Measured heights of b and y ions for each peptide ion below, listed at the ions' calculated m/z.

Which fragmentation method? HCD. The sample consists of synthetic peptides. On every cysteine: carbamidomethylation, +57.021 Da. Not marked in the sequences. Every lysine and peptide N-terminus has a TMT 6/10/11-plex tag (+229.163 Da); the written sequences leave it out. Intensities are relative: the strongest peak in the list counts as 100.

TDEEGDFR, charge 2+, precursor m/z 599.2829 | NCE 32
175.119 15 y1
322.187 100 y2
331.218 5 b1
446.245 21 b2
494.236 11 y4
575.287 10 b3
623.278 7 y5
704.330 13 b4
752.321 17 y6
761.352 5 b5
867.348 5 y7
876.378 100 b6
1023.447 9 b7

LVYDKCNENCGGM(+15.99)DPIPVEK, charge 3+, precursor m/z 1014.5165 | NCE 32
343.254 15 b1
351.223 9 y4++
376.276 21 y1
442.323 10 b2
505.318 16 y2
539.339 3 b5++
604.387 4 y3
605.386 5 b3
619.354 2 b6++
676.376 6 b7++
701.440 100 y4
720.413 22 b4
740.897 12 b8++
797.919 11 b9++
814.524 4 y5
877.934 11 b10++
906.445 7 b11++
911.576 55 y6
934.955 10 b12++
1065.987 31 b14++
1114.513 3 b15++
1161.568 3 y16++
1171.055 8 b16++
1269.116 2 b18++
1300.613 2 y18++
1350.148 2 y19++

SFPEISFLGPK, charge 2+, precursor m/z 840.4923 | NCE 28
317.202 35 b1
376.276 7 y1
464.271 100 b2
473.328 41 y2
530.350 77 y3
608.861 6 y9++
643.434 28 y4
682.395 10 y10++
690.366 27 b4
790.502 17 y5
803.450 30 b5
877.534 41 y6
890.482 18 b6
990.619 21 y7
1037.551 17 b7
1150.635 40 b8
1207.656 20 b9
1216.714 73 y9
1363.782 14 y10

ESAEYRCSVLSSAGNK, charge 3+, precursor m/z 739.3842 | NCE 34
359.213 26 b1
376.276 19 y1
446.245 6 b2
453.266 4 y7++
483.248 18 b6++
490.319 8 y2
517.282 6 b3
547.340 29 y3
563.263 5 b7++
606.779 7 b8++
646.325 61 b4
656.314 11 b9++
704.382 5 y11++
705.409 21 y5
712.856 14 b10++
756.372 14 b11++
785.914 100 y12++
792.441 36 y6
799.888 9 b12++
809.388 10 b5
835.406 12 b13++
863.917 6 b14++
885.954 5 y14++
905.525 15 y7
920.938 10 b15++
929.470 30 y15++
1004.594 4 y8

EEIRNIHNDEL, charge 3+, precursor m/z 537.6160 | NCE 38
132.102 24 y1
261.145 2 y2
359.213 10 b1
379.224 14 b4++
436.245 55 b5++
488.255 64 b2
492.787 79 b6++
561.317 100 b7++
601.339 5 b3
618.338 26 b8++
675.852 90 b9++
740.373 22 b10++
871.484 2 b5
984.568 5 b6

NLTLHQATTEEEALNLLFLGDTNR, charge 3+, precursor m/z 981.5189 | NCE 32
175.119 17 y1
344.213 4 b1
390.210 43 y3
404.748 36 b5++
468.777 76 b6++
504.295 58 b7++
554.819 31 b8++
558.345 17 b3
562.258 48 y5
605.343 9 b9++
669.864 37 b10++
671.429 44 b4
675.342 37 y6
734.386 52 b11++
798.907 97 b12++
808.488 23 b5
822.410 74 y7
834.426 100 b13++
890.968 25 b14++
935.495 59 y8
947.989 49 b15++
1004.531 33 b16++
1007.584 13 b7
1048.579 25 y9
1162.621 45 y10
1275.706 20 y11
1346.743 17 y12

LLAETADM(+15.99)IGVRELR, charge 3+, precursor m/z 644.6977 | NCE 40
175.119 80 y1
287.177 2 y4++
288.203 100 y2
336.711 3 y5++
343.254 67 b1
365.222 9 y6++
417.246 14 y3
421.764 13 y7++
456.338 58 b2
495.282 7 y8++
527.375 58 b3
573.347 8 y4
638.838 2 y11++
656.418 78 b4
672.415 2 y5
757.466 34 b5
822.945 1 b13++
828.503 14 b6
842.521 5 y7
879.487 2 b14++
943.530 69 b7
1090.565 2 b8